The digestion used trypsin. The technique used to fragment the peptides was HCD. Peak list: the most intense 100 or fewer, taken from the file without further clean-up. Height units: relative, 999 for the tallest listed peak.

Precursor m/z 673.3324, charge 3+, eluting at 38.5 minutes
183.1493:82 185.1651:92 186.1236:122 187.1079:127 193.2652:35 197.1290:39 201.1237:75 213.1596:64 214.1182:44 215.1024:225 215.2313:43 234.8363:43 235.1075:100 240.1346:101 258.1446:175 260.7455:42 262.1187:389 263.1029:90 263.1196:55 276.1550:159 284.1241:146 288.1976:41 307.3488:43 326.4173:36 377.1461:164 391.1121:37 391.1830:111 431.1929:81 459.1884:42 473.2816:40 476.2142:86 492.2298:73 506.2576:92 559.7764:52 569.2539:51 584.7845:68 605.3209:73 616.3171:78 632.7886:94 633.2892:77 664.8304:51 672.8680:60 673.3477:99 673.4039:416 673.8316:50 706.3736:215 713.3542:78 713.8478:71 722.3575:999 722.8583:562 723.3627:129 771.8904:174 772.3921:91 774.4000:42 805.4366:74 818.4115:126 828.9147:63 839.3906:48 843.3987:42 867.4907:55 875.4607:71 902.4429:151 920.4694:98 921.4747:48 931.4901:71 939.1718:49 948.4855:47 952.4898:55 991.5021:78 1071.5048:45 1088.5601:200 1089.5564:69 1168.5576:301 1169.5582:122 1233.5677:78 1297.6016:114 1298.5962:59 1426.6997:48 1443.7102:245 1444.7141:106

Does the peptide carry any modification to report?
No reportable modification.

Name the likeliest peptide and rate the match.
VDFNVPLDQDRNITDEK - 99%

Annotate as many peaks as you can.
186.1236 -> int(NV-CO) | 187.1079 -> a2 | 197.1290 -> int(VP) | 214.1182 -> int(NV) | 215.1024 -> b2 | 235.1075 -> int(DF-CO) | 258.1446 -> y2-H2O | 262.1187 -> int(FN) | 263.1029 -> int(DF) | 263.1196 -> int(FN) 13C | 276.1550 -> y2 | 377.1461 -> int(DFN) | 391.1830 -> y3 | 459.1884 -> b4-NH3 | 476.2142 -> b4 | 492.2298 -> y4 | 559.7764 -> y9 2+ | 569.2539 -> int(PLDQD) | 605.3209 -> y5 | 664.8304 -> y11-H2O 2+ | 713.3542 -> y12-H2O 2+ | 722.3575 -> y12 2+ | 722.8583 -> y12 2+ 13C | 723.3627 -> y12 2+ 13C2 | 771.8904 -> y13 2+ | 772.3921 -> y13 2+ 13C | 828.9147 -> y14 2+ | 875.4607 -> y7 | 902.4429 -> y15 2+ | 1233.5677 -> y10 | 1443.7102 -> y12 | 1444.7141 -> y12 13C
Probably mixed in: IDGM[+15.9949]KGSLIPADVTVTETR, 3+, precursor 673.69. Ions: 506.2576 -> y4 | 706.3736 -> y6 | 805.4366 -> y7 | 818.4115 -> b8 | 920.4694 -> y8 | 931.4901 -> b9 | 991.5021 -> y9 | 1088.5601 -> y10